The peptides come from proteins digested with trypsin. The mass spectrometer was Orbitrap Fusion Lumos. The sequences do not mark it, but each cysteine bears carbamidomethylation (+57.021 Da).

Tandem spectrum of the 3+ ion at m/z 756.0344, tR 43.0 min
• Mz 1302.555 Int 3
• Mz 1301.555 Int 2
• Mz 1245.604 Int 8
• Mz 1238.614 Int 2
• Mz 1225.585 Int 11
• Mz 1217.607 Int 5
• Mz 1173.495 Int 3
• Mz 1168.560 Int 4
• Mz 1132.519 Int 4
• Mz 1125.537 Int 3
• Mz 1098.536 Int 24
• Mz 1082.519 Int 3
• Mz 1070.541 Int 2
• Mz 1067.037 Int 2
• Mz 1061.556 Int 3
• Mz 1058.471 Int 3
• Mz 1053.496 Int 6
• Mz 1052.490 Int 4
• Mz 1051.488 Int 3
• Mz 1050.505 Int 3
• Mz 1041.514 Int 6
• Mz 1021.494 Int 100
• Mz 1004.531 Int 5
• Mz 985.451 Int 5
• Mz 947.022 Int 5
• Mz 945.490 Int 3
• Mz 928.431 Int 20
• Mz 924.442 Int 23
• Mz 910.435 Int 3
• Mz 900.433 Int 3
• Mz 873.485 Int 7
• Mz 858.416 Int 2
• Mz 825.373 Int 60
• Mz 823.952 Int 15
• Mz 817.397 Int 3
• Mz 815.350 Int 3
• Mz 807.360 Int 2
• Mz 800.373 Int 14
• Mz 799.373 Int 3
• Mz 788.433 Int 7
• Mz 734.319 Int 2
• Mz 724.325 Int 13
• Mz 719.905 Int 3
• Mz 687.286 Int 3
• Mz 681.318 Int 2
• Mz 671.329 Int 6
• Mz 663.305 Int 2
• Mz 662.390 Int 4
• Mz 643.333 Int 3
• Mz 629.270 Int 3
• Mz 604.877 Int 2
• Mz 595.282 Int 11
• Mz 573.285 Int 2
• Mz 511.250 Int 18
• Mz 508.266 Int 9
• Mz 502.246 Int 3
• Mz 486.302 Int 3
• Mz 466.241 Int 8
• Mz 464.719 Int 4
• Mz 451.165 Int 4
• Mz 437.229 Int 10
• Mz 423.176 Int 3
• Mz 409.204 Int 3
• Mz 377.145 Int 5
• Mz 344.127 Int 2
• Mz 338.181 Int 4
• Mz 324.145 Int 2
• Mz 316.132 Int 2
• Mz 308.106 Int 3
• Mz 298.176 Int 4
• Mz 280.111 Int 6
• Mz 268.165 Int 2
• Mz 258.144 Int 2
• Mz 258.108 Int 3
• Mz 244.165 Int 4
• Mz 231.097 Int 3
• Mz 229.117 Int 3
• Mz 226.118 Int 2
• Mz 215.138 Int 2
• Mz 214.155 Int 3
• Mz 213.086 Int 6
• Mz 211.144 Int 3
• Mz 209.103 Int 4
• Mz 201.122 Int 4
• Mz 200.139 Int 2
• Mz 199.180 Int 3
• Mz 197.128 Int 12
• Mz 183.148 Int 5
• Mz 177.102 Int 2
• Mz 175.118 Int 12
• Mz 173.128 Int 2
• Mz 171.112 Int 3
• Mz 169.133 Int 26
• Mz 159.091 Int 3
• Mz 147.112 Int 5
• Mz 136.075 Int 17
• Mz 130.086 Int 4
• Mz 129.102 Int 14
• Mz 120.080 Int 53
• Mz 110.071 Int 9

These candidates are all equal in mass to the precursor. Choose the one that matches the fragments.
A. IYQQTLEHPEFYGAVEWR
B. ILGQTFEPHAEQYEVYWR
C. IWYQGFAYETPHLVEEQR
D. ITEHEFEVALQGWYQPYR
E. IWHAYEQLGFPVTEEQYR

Result: E, IWHAYEQLGFPVTEEQYR.

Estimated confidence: almost certain
Peak identities:
- y8, 1021.494
- y6, 825.373
- immonium F, 120.080
- PV-CO internal, 169.133
- b9, 1098.536
- y7, 924.442
- b7, 928.431
- y8 2+, 511.250
- immonium Y, 136.075
- b6, 800.373
- y5, 724.325
- y1, 175.118
- PV internal, 197.128
- y4, 595.282
- y10, 1225.585
- b3, 437.229
- immonium H, 110.071
- b4, 508.266
- b10, 1245.604
- y3, 466.241
- b8, 1041.514
- b5, 671.329
- TE-H2O internal, 213.086
- a10, 1217.607
- PVT internal, 298.176
- y9, 1168.560
- b7 2+, 464.719
- HA internal, 209.103
- VT internal, 201.122
- y2, 338.181
- LG internal, 171.112
- y8-H2O 2+, 502.246
- a5, 643.333
- immonium W, 159.091
- a7, 900.433
- EQ internal, 258.108
- TE internal, 231.097
- y6-H2O, 807.360
- VT-CO internal, 173.128
- a9, 1070.541
- WH internal, 324.145